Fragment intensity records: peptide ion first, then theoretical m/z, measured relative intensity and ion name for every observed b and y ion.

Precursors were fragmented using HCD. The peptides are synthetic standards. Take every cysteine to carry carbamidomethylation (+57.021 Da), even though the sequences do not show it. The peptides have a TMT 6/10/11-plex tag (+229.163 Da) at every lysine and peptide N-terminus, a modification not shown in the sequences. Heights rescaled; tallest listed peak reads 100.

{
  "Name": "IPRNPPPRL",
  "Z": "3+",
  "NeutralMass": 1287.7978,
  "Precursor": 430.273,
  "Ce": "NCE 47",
  "mz_values": [132.102, 241.658, 288.203, 290.184, 298.708, 343.254, 355.729, 385.256, 404.256, 452.782, 473.783, 482.309, 501.308, 579.361, 596.408, 693.404, 710.451],
  "intensity_values": [3, 2, 3, 1, 49, 100, 88, 15, 22, 3, 5, 25, 2, 28, 2, 9, 1],
  "label": ["y1", "y4^2", "y2", "y5^2", "b3^2", "b1", "b4^2", "y3", "b5^2", "b6^2", "y8^2", "y4", "b7^2", "y5", "b3", "y6", "b4"]
}

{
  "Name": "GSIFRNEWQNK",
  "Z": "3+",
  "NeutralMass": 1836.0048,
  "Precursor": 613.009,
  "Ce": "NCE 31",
  "mz_values": [287.192, 309.692, 374.224, 376.276, 395.742, 402.732, 452.764, 487.308, 490.319, 517.285, 602.325, 610.325, 618.377, 634.376, 674.354, 675.859, 731.375, 732.401, 775.917, 804.457, 933.499, 1033.563, 1047.542, 1347.701],
  "intensity_values": [7, 3, 7, 32, 25, 6, 10, 23, 56, 65, 12, 9, 52, 20, 17, 6, 22, 17, 11, 100, 10, 6, 16, 2],
  "label": ["b1", "y3^2", "b2", "y1", "b5^2", "y4^2", "b6^2", "b3", "y2", "b7^2", "y7^2", "b8^2", "y3", "b4", "b9^2", "y8^2", "b10^2", "y9^2", "y10^2", "y4", "y5", "b7", "y6", "b9"]
}

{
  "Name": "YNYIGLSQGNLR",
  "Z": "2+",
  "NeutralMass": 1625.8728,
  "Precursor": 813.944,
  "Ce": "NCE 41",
  "mz_values": [175.119, 288.203, 393.234, 402.246, 459.267, 479.277, 507.276, 587.326, 670.340, 674.358, 783.424, 787.442, 840.445, 844.464, 953.529, 957.548, 1040.561, 1120.611, 1168.620, 1234.654, 1339.684],
  "intensity_values": [91, 20, 67, 8, 17, 26, 100, 12, 98, 19, 41, 7, 85, 40, 19, 23, 12, 14, 2, 21, 2],
  "label": ["y1", "y2", "b1", "y3", "y4", "y9^2", "b2", "y5", "b3", "y6", "b4", "y7", "b5", "y8", "b6", "y9", "b7", "y10", "b8", "y11", "b10"]
}

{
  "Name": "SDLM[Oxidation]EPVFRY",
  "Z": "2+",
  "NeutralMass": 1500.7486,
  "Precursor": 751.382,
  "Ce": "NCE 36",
  "mz_values": [182.081, 317.202, 338.182, 432.229, 485.251, 545.313, 660.845, 681.372, 692.349, 810.414, 821.391, 918.444, 1017.512],
  "intensity_values": [3, 9, 8, 34, 7, 38, 12, 100, 12, 14, 37, 3, 9],
  "label": ["y1", "b1", "y2", "b2", "y3", "b3", "b9^2", "y5", "b4", "y6", "b5", "b6", "b7"]
}

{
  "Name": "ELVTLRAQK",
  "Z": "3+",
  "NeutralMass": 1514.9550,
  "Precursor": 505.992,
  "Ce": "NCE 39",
  "mz_values": [359.213, 376.276, 471.303, 472.297, 473.306, 504.334, 522.840, 570.851, 571.365, 575.371, 579.382, 672.413],
  "intensity_values": [56, 67, 44, 67, 22, 56, 22, 22, 89, 100, 67, 100],
  "label": ["b1", "y1", "b6^2", "b2", "y6^2", "y2", "y7^2", "b8^2", "b3", "y3", "y8^2", "b4"]
}

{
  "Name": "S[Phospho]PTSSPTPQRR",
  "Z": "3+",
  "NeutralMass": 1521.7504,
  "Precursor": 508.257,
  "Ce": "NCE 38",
  "mz_values": [166.114, 175.119, 278.669, 329.193, 331.220, 377.720, 397.169, 421.236, 459.279, 464.752, 515.275, 556.331, 563.802, 595.269, 657.379, 674.827, 754.432, 769.333, 841.464],
  "intensity_values": [2, 44, 29, 2, 2, 26, 48, 16, 3, 13, 8, 31, 100, 3, 4, 5, 7, 2, 2],
  "label": ["y2^2", "y1", "y4^2", "y5^2", "y2", "y6^2", "b1", "y7^2", "y3", "y8^2", "y9^2", "y4", "y10^2", "b3", "y5", "b10^2", "y6", "b5", "y7"]
}

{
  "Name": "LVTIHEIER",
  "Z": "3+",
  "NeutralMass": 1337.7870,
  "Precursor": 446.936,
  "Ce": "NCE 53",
  "mz_values": [175.119, 304.162, 343.254, 417.246, 442.323, 543.370, 546.288, 683.347],
  "intensity_values": [33, 5, 100, 8, 41, 12, 6, 1],
  "label": ["y1", "y2", "b1", "y3", "b2", "b3", "y4", "y5"]
}

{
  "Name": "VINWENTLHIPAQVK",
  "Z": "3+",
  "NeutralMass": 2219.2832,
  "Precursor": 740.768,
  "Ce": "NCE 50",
  "mz_values": [329.239, 376.276, 386.250, 442.323, 475.344, 556.366, 603.403, 674.440, 725.406, 742.445, 771.493, 871.488, 873.480, 985.530, 1086.578],
  "intensity_values": [86, 51, 3, 59, 22, 100, 7, 9, 3, 45, 16, 39, 2, 25, 6],
  "label": ["b1", "y1", "y5^2", "b2", "y2", "b3", "y3", "y4", "b10^2", "b4", "y5", "b5", "b13^2", "b6", "b7"]
}

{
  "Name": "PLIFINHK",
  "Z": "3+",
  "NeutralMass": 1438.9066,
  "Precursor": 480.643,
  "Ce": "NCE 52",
  "mz_values": [257.171, 327.223, 376.276, 440.307, 513.335, 553.391, 627.378, 700.460],
  "intensity_values": [6, 6, 41, 100, 8, 36, 2, 5],
  "label": ["y2^2", "b1", "y1", "b2", "y2", "b3", "y3", "b4"]
}

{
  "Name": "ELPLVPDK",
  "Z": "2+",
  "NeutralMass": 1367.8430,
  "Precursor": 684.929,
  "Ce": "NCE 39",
  "mz_values": [359.213, 376.276, 472.297, 491.303, 569.350, 588.355, 682.434, 687.424, 781.502, 800.508, 897.561, 993.582, 1010.645],
  "intensity_values": [100, 65, 52, 3, 6, 63, 17, 8, 16, 2, 16, 2, 2],
  "label": ["b1", "y1", "b2", "y2", "b3", "y3", "b4", "y4", "b5", "y5", "y6", "b7", "y7"]
}